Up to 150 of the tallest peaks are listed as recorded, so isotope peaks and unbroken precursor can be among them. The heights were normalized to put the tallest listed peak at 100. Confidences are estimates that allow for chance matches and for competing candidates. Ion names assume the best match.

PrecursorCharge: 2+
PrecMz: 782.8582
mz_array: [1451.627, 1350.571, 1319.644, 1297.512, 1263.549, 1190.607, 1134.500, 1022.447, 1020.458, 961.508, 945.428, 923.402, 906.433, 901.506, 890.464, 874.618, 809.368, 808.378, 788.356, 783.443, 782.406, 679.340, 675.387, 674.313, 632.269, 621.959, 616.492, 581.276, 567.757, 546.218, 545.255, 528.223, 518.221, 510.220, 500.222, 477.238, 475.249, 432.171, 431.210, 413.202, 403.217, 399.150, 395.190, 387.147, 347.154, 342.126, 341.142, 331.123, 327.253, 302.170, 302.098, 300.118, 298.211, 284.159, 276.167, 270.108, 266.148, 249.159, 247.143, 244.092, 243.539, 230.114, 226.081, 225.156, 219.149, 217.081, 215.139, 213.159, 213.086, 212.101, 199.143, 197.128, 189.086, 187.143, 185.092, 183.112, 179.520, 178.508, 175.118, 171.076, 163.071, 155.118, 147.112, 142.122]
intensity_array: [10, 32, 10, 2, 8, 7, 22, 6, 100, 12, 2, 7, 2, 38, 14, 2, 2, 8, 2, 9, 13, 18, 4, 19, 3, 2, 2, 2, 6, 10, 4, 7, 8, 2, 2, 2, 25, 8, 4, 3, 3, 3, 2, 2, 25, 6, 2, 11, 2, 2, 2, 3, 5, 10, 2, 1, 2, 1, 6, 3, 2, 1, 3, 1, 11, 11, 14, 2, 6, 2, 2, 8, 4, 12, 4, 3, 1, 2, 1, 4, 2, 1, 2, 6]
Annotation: 163.071 y2 +SG, 347.154 y4 +PS, 475.249 y5 +K, 679.340 y7 +GF, 808.378 y8 +E, 923.402 y9 +D, 1020.458 y10 +P, 1134.500 y11 +N, 567.757 y11 2+, 1263.549 y12 +E, 632.269 y12 2+, 1350.571 y13 +S, 1451.627 y14 +T, 215.139 b2 +IT, 302.170 b3 +S, 431.210 b4 +E, 545.255 b5 +N, 197.128 b2-H2O, 284.159 b3-H2O, 413.202 b4-H2O, 528.223 b5-NH3, 187.143 a2, 403.217 a4, 171.076 internal TS-H2O, 185.092 internal PS, 189.086 internal TS, 212.101 internal NP, 213.086 internal PD, 217.081 internal SE, 226.081 internal EN-H2O, 244.092 internal EN, 276.167 internal FK, 302.098 internal DEG, 331.123 internal SEN, 341.142 internal ENP, 342.126 internal PDE, 399.150 internal PDEG, 432.171 internal TSEN, 546.218 internal PDEGF, 674.313 internal PDEGFK
Sequence: ITSENPDEGFKPSSG (secure)
Mods: none; Chemical formula: C66H101N17O27; Calculated mass: 1563.7053 Da; Error: -2.2 ppm; Cleavages seen: 11 of 14; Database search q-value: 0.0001; Neutral mass: 1563.702 Da; Peptide ends: one end was not made by the enzyme; Stretches of unproven order: G9-F10, P12-S13, S14-G15

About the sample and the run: The sample originates from Homo sapiens. Peptides were generated by digestion with trypsin. Data were collected on Q Exactive. Fragments with a clear isotope pattern were recalculated as singly charged ions.